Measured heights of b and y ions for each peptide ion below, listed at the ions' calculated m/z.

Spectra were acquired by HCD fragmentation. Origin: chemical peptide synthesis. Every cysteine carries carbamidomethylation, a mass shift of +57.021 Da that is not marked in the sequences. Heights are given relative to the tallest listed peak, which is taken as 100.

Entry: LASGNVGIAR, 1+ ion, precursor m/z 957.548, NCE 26
(175.1190 100.0) y1
(246.1561 14.0) y2
(359.2401 9.0) y3
(416.2616 27.0) y4
(443.2249 11.0) b5
(515.3300 19.0) y5
(542.2933 42.0) b6
(599.3148 21.0) b7
(712.3988 30.0) b8
(783.4359 24.0) b9

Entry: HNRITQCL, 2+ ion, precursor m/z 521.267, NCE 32
(132.1019 30.0) y1
(252.1091 45.0) b2
(292.1326 100.0) y2
(311.6746 10.0) b5++
(375.7039 70.0) b6++
(408.2102 39.0) b3
(455.7192 66.0) b7++
(622.3420 47.0) b5
(750.4006 99.0) b6
(790.4240 69.0) y6
(910.4312 18.0) b7

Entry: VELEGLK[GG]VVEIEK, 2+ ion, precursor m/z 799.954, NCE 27
(147.1128 19.0) y1
(229.1183 55.0) b2
(276.1554 22.0) y2
(342.2024 39.0) b3
(389.2395 13.0) y3
(471.2449 26.0) b4
(518.2820 33.0) y4
(564.8348 19.0) y9++
(617.3505 18.0) y5
(629.3561 29.0) y10++
(641.3505 13.0) b6
(685.8981 100.0) y11++
(716.4189 35.0) y6
(750.4194 17.0) y12++
(958.5568 35.0) y7
(982.5568 16.0) b8
(1071.6409 19.0) y8
(1081.6252 18.0) b9
(1128.6624 96.0) y9
(1257.7048 41.0) y10
(1370.7889 20.0) y11

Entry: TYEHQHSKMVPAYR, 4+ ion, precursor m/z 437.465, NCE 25
(175.1190 5.0) y1
(253.6397 64.0) y4++
(265.1183 9.0) b2
(303.1739 1.0) y5++
(338.1823 16.0) y2
(381.5064 1.0) b9+++
(398.6723 1.0) b6++
(406.2133 3.0) y10+++
(409.2194 30.0) y3
(414.5292 7.0) b10+++
(446.8802 4.0) b11+++
(451.8997 6.0) y11+++
(470.5592 2.0) b12+++
(476.2577 2.0) y8++
(494.9139 17.0) y12+++
(506.2358 8.0) b8++
(506.2722 100.0) y4
(531.2198 1.0) b4
(544.7871 3.0) y9++
(549.2683 26.0) y13+++
(571.7560 19.0) b9++
(605.3406 4.0) y5
(608.8164 3.0) y10++
(621.2902 16.0) b10++
(659.2784 1.0) b5
(677.3459 3.0) y11++
(736.3810 6.0) y6
(883.3693 1.0) b7

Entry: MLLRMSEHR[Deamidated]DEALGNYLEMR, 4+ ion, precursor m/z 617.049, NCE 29
(175.1190 9.0) y1
(274.6467 6.0) y4++
(306.1594 31.0) y2
(356.1783 3.0) y5++
(435.2020 100.0) y3
(467.2201 2.0) b11+++
(548.2861 76.0) y4
(578.2917 2.0) b9++
(635.8052 18.0) b10++
(639.9697 3.0) b16+++
(700.3265 42.0) b11++
(711.3494 26.0) y5
(735.8450 99.0) b12++
(792.3871 35.0) b13++
(820.8978 26.0) b14++
(825.3923 9.0) y6
(861.4321 6.0) b7
(877.9193 53.0) b15++
(882.4138 17.0) y7
(959.4509 10.0) b16++
(998.4910 3.0) b8

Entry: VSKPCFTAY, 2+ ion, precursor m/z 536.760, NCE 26
(182.0812 100.0) y1
(187.1077 14.0) b2
(253.1183 45.0) y2
(315.2027 6.0) b3
(354.1660 5.0) y3
(360.1809 2.0) b6++
(410.7047 11.0) b7++
(446.2233 13.0) b8++
(501.2344 3.0) y4
(572.2861 3.0) b5
(719.3545 12.0) b6
(758.3178 29.0) y6
(820.4022 38.0) b7
(886.4128 30.0) y7
(891.4393 81.0) b8
(973.4448 45.0) y8